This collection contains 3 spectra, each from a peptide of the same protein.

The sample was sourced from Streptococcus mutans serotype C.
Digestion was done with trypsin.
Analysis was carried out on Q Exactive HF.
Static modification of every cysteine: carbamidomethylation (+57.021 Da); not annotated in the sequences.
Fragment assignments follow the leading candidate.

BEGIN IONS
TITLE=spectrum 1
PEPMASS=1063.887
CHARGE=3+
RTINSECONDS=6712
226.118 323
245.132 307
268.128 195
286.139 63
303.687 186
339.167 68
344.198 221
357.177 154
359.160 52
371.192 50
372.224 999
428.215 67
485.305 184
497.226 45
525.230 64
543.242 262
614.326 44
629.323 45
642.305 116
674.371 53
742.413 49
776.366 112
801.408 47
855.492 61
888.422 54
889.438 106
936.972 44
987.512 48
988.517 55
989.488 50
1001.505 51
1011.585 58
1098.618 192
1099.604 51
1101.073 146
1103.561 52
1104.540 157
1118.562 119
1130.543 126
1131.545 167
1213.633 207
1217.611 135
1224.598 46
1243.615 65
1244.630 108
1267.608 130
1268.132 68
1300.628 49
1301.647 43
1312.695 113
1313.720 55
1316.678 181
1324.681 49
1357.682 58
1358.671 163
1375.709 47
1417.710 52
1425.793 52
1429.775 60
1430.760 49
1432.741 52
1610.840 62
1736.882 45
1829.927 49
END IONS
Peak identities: y3 +PQK = 372.224, y4 +I = 485.305, y6 +QE = 742.413, y7 +I = 855.492, y9 +GV = 1011.585, y10 +S = 1098.618, y11 +D = 1213.633, y12 +V = 1312.695, y13 +L = 1425.793, y20(2+) = 1101.073, b3 +PST = 286.139, b4 +A = 357.177, b5 +A = 428.215, b6 +D = 543.242, b7 +V = 642.305, b10 +FSL = 989.488, b22(2+) = 1118.562, b3-H2O = 268.128, b4-H2O = 339.167, b6-H2O = 525.230, int. PQ = 226.118, int. IQE = 371.192
Match: PSTAADVFSLPHDQLGQLVDSGVIQEIPQK
Match probability: 99%

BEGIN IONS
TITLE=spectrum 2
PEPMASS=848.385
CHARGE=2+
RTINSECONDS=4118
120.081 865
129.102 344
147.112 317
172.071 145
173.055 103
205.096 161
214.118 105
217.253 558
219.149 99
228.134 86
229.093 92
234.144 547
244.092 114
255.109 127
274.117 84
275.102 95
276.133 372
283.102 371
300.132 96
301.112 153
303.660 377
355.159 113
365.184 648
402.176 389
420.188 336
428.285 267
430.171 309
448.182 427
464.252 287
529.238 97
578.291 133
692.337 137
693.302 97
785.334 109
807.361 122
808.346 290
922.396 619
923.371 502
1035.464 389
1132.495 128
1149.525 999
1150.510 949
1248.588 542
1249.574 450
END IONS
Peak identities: y1 +K = 147.112, y2 +S = 234.144, y3 +M = 365.184, y4 +V = 464.252, y5 +N = 578.291, y6 +N = 692.337, y7 +D = 807.361, y8 +D = 922.396, y9 +L = 1035.464, y10 +N = 1149.525, y11 +V = 1248.588, b2 +GN[Deamidated] = 173.055, b3 +A = 244.092, b4 +G = 301.112, b5 +F = 448.182, y1-H2O = 129.102, y10-NH3 = 1132.495, b4-H2O = 283.102, b5-H2O = 430.171, b6-H2O = 529.238, a5 = 420.188, int. GF = 205.096, int. VN = 214.118, int. NL = 228.134, int. NN = 229.093, int. AGF = 276.133, Imm-F = 120.081
Match: GN[Deamidated]AGFVNLDDNNVMSK
Match probability: 90%

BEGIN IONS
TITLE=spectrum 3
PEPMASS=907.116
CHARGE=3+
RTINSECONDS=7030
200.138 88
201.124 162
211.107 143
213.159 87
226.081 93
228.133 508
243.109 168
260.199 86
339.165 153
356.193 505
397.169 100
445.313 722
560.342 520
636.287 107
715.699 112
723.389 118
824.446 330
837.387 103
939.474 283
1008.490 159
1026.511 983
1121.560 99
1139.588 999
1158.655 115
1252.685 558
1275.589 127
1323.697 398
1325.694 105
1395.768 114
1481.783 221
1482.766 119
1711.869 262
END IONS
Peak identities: y2 +IK = 260.199, y4 +GK = 445.313, y5 +N[Deamidated] = 560.342, y6 +Y = 723.389, y7 +T = 824.446, y8 +D = 939.474, y9 +S = 1026.511, y10 +L = 1139.588, y11 +I = 1252.685, y12 +A = 1323.697, y14 +SA = 1481.783, y16 +TE = 1711.869, b2 +LN = 228.133, b3 +Q = 356.193, y9-H2O = 1008.490, b2-NH3 = 211.107, b3-NH3 = 339.165, a2 = 200.138, int. LS = 201.124, int. NQ = 243.109
Match: LNQMSTFWTESAAILSDTYN[Deamidated]GKIK
Match probability: 99%

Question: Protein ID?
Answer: Maltose/maltodextrin ABC transporter, sugar-binding protein MalX (malX, Q8DT28).

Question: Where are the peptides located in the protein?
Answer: PSTAADVFSLPHDQLGQLVDSGVIQEIPQK (84-113), GNAGFVNLDDNNVMSK (225-240), LNQMSTFWTESAAILSDTYNGKIK (373-396).

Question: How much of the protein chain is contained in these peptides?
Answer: Sequence coverage is 17% (70 of 415 residues).